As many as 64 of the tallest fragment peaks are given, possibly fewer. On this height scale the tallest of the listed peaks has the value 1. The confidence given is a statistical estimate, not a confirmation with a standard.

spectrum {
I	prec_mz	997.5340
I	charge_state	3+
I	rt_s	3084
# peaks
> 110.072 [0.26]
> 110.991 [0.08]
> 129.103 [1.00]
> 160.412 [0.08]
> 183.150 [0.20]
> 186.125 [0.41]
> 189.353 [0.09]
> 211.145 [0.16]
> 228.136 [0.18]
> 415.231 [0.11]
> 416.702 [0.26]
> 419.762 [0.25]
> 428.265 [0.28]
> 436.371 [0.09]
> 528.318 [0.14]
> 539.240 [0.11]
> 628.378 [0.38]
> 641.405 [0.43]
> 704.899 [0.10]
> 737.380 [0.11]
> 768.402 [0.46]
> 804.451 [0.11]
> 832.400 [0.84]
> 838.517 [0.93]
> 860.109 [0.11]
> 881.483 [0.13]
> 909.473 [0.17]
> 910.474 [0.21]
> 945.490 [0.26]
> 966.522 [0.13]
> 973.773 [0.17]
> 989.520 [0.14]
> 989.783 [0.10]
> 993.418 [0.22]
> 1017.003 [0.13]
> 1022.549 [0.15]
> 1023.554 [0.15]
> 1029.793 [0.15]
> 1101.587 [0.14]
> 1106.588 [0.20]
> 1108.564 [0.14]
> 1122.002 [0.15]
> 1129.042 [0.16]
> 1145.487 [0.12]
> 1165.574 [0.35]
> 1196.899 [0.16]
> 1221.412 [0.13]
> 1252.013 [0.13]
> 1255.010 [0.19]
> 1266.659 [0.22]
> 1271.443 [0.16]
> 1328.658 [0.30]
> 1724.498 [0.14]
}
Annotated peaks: 832.400 = y7, 416.702 = y7(2+), 945.490 = y8, 1108.564 = y9, 1165.574 = y10, 1328.658 = y11, 415.231 = b5, 528.318 = b6, 641.405 = b7, 1023.554 = b19(2+), 768.402 = y7-CH4SO, 881.483 = y8-CH4SO
Peptide: GTKGALIPLLQEAQEIYGYLPGEVM[Oxidation]QR
Assignment confidence: high
Formula: C134H216N34O41S | Precursor mass error: +7.3 ppm | Matched intensity: 30% | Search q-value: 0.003 | Source protein: NADH-quinone oxidoreductase subunit E (SAMN02745219_03255, A0A1M6LVU2) | Measured neutral mass: 2989.580 Da | Order taken from the database: G1-A5, P8-I16, P21-R27

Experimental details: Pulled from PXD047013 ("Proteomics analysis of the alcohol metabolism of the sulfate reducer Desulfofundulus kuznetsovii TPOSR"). Sample: Desulfofundulus sp. TPOSR. Sample conditions: strain: TPOSR (DSM 110707); genome: GCF_011393055.1; material: cells; treatment: lactate (20 mM) as electron donor; time: mid-exponential phase. The digesting enzyme was trypsin. For these measurements the instrument was Orbitrap Exploris 480 and fragmentation was done by HCD.